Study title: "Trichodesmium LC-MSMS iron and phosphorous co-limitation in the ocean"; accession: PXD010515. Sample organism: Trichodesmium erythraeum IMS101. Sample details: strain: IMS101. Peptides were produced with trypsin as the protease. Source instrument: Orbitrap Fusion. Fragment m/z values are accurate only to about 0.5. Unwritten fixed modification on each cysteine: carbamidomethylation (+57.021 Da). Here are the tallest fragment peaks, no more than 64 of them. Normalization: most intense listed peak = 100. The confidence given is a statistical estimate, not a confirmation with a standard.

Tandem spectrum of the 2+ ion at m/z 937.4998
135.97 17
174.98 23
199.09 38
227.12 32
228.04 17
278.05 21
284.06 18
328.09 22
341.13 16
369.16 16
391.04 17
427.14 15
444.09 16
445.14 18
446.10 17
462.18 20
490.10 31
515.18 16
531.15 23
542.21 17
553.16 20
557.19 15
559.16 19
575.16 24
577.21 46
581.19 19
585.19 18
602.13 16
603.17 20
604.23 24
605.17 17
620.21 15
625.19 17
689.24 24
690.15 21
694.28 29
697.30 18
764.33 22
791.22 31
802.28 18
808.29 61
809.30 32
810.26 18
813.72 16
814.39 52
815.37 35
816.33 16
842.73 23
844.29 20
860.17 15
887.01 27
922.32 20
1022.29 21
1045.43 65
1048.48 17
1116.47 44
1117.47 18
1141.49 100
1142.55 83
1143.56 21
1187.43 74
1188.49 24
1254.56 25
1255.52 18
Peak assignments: Y immonium 135.97; b5-NH3 490.10; b6-H2O 602.13; b6-NH3 603.17; y6 604.23; b6 620.21; a8 802.28; y8 814.39; y8 isotope 815.37; y11 1141.49; y11 isotope 1142.55; y12 1254.56; y12 isotope 1255.52
Potential peptides: {"AGTYNLLPTEPLSAIADK": 0.90}
Modifications: none
Theoretical neutral mass: 1872.9833 Da
Precursor mass error: +0.9 ppm
Matched intensity: 27%
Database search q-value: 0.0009